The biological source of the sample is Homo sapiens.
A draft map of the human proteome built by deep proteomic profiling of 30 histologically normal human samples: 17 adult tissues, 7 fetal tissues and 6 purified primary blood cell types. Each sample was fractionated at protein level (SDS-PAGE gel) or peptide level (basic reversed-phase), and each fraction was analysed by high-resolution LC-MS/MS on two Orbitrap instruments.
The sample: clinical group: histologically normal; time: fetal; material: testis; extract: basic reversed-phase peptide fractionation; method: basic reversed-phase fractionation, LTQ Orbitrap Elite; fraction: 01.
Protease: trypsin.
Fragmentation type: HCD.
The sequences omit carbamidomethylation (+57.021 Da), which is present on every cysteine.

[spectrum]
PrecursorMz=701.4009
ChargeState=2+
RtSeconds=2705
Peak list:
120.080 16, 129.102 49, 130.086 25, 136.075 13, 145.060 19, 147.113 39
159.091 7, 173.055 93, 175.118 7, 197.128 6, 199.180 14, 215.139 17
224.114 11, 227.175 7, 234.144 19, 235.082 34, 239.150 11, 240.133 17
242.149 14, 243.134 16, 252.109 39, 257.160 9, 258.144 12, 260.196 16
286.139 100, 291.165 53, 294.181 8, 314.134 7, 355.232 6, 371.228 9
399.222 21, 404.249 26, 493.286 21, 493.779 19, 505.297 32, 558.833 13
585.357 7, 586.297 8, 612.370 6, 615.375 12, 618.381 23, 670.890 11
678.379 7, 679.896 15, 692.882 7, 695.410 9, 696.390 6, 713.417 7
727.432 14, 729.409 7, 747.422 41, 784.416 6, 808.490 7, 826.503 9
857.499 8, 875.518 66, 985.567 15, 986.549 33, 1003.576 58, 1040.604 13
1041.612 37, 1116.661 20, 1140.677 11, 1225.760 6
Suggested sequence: (carb)-ELIQKELTIGSK, secure, 99%
PTMs: carbamylation on the N-terminus
Precursor error: -0.2 ppm
Share of listed intensity explained: 72%
Bonds covered: 11 of 11
Organism: Homo sapiens
Order taken from the database: none
Fragment assignments:
286.139  b2
173.055  b1
875.518  y8
1003.576  y9
291.165  y3
129.102  y1-H2O
747.422  y7
147.113  y1
986.549  y9-NH3
505.297  y5
404.249  y4
130.086  y1-NH3
618.381  y6
399.222  b3
493.286  y9-H2O^2+
1116.661  y10
145.060  a1
493.779  y9-NH3^2+
234.144  y2
215.139  int(LT)
243.134  int(EL)
985.567  y9-H2O
199.180  int(LI-CO)
242.149  int(IQ)
558.833  y10^2+
615.375  y11^2+
258.144  a2
371.228  a3
257.160  int(QK)
857.499  y8-H2O
692.882  precursor-NH3^2+
227.175  int(LI)
729.409  y7-H2O
355.232  int(LIQ)
784.416  b6
197.128  int(LT-H2O)